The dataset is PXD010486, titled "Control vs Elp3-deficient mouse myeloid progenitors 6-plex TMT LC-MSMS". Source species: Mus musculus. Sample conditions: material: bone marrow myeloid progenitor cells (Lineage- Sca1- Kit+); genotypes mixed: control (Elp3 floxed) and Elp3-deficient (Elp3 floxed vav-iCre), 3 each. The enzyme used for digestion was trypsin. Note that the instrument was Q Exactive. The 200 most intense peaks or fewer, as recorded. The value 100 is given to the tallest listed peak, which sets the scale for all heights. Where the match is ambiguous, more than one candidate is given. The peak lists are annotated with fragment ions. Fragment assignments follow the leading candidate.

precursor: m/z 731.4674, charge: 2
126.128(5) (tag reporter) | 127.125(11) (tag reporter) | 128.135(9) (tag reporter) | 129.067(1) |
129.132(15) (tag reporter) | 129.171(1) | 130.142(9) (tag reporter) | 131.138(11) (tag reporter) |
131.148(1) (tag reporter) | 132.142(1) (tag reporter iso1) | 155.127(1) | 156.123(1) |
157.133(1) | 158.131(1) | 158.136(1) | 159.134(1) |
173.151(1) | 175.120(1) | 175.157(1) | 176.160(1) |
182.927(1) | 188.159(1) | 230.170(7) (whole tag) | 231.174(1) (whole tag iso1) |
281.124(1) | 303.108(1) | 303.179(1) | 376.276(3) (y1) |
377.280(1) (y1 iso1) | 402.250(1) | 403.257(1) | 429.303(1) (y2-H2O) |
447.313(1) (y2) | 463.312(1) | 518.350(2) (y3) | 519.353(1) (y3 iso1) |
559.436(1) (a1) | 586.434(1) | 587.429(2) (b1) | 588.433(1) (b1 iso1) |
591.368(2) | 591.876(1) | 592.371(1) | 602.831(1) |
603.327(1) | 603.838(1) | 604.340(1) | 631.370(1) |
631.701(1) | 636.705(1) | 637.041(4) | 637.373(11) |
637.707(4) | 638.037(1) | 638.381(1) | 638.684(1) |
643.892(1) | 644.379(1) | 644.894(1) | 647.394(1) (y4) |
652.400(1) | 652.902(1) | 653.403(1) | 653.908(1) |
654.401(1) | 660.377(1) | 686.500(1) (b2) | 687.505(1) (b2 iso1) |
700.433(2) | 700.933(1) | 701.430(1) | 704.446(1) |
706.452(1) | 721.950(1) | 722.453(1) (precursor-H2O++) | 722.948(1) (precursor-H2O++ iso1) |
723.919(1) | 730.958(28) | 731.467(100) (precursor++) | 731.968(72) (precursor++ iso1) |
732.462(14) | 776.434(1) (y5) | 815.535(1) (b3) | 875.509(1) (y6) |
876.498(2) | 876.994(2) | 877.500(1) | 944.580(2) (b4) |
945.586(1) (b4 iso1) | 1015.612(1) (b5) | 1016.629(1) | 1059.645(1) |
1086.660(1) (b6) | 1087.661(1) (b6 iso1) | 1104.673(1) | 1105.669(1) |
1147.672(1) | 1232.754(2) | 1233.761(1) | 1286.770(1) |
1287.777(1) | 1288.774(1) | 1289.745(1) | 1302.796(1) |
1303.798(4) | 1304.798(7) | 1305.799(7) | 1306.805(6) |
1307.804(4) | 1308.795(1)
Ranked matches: {"[TMT6plex]-K[TMT6plex]VEEAAK[TMT6plex]": 0.99}
PTMs: a TMT 6/10/11-plex tag on the N-terminus, a TMT 6/10/11-plex tag on K1 and a TMT 6/10/11-plex tag on K7
Formula: C57[13C]12H119N12[15N]3O18
Calculated monoisotopic mass: 1460.9171 Da
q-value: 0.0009
Protein's organism: Mus musculus
Measured neutral mass: 1460.920 Da
Residues the ladder does not order: none